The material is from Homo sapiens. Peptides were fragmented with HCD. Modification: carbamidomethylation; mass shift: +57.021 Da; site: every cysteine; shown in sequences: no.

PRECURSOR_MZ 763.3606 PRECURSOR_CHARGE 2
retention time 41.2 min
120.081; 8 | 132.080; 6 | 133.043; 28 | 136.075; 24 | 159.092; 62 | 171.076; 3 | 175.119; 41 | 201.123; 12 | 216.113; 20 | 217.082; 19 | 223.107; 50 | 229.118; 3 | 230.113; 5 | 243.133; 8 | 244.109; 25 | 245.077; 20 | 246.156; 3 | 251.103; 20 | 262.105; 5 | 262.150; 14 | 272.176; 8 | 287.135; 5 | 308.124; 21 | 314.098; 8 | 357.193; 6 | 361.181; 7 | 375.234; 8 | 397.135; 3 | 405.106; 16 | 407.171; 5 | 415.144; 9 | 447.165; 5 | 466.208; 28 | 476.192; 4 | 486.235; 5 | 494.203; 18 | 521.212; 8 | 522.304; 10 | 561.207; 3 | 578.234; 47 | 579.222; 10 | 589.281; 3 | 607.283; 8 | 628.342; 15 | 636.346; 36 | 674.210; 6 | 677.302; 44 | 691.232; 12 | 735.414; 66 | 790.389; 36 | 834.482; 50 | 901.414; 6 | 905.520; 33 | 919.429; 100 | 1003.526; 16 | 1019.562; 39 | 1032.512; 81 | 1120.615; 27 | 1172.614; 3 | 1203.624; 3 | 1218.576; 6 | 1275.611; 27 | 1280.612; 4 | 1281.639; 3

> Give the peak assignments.
175.12  y1+ +R
361.18  y3+ +AD
521.21  y4+ +C
578.23  y5+ +G
677.30  y6+ +V
790.39  y7+ +I
919.43  y8+ +E
1032.51  y9+ +I
1275.61  y11+ +GW
251.10  b2+ +SY
308.12  b3+ +G
494.20  b4+ +W
607.28  b5+ +I
561.21  y5-NH3+
901.41  y8-H2O+
476.19  b4-H2O+
589.28  b5-H2O+
223.11  a2+
466.21  a4+
216.11  internal-GW-CO
243.13  internal-IE
244.11  internal-GW
357.19  internal-GWI
407.17  internal-YGW
486.24  internal-GWIE
133.04  immonium C(cam)
136.08  immonium Y
159.09  immonium W

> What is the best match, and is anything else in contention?
SYGWIEIVGCADR
Confidence: confident

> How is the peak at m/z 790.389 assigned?
The identity of the m/z 790.389 peak is y7+: the last 7 residues (IVGCADR), charge 1+.

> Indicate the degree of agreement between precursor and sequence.
The computed m/z is 763.3588; the error is therefore +2.3 ppm.